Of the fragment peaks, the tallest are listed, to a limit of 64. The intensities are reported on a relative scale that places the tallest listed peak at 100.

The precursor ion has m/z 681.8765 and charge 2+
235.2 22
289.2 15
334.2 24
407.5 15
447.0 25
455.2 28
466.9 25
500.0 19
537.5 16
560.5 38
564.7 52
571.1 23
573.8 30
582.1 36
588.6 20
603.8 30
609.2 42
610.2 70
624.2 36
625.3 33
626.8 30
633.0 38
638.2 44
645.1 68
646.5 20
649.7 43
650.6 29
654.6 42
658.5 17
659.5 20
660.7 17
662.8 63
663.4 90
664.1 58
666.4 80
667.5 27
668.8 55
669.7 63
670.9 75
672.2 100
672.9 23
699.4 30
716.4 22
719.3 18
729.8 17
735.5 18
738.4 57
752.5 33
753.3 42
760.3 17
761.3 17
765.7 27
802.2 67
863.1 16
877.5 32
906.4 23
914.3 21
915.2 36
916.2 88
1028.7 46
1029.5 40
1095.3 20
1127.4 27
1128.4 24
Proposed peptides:
1. YAVLYQPLFDK(+6), 0.99
Intensity explained: 19%; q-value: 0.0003; Species: Mus musculus
Matched peaks:
235.2 22 b2
289.2 15 ?
334.2 24 b3
407.5 15 ?
447.0 25 b4
455.2 28 ?
466.9 25 ?
500.0 19 ?
537.5 16 ?
560.5 38 ?
564.7 52 y9++
571.1 23 ?
573.8 30 ?
582.1 36 ?
588.6 20 ?
603.8 30 ?
609.2 42 ?
610.2 70 b5
624.2 36 ?
625.3 33 y5
626.8 30 ?
633.0 38 ?
638.2 44 ?
645.1 68 ?
646.5 20 ?
649.7 43 ?
650.6 29 ?
654.6 42 ?
658.5 17 ?
659.5 20 ?
660.7 17 ?
662.8 63 ?
663.4 90 ?
664.1 58 ?
666.4 80 ?
667.5 27 ?
668.8 55 ?
669.7 63 ?
670.9 75 ?
672.2 100 ?
672.9 23 ?
699.4 30 ?
716.4 22 ?
719.3 18 ?
729.8 17 ?
735.5 18 ?
738.4 57 b6
752.5 33 ?
753.3 42 y6
760.3 17 ?
761.3 17 ?
765.7 27 ?
802.2 67 ?
863.1 16 ?
877.5 32 ?
906.4 23 ?
914.3 21 ?
915.2 36 ?
916.2 88 y7
1028.7 46 ?
1029.5 40 y8
1095.3 20 ?
1127.4 27 ?
1128.4 24 ?

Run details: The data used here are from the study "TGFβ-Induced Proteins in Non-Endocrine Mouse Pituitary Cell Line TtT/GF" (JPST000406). The sample derives from Mus musculus. Sample conditions: strain: TtT/GF; material: cultured cells; silac mix: vehicle (light) and SB431542 TGFβ receptor I inhibitor (heavy); fraction: fraction 12. The proteins had been digested by trypsin. Measurements were performed with LTQ Orbitrap as the instrument. Fragment m/z values are accurate only to about 0.5.